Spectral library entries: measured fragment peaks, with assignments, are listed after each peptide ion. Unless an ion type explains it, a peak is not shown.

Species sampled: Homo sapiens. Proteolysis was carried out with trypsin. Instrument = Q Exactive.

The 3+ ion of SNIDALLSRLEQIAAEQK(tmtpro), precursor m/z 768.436
305.214	8 [cleaved tag],
430.194	6 [b4],
451.320	100 [y1],
483.216	7 [b5-H2O],
579.379	62 [y2],
690.412	11 [y3-H2O],
708.421	66 [y3],
727.406	25 [b7],
779.457	80 [y4],
850.496	34 [y5],
1083.617	17 [b10],
1212.655	61 [b11],
1340.717	58 [b12]
Probability correct: 99%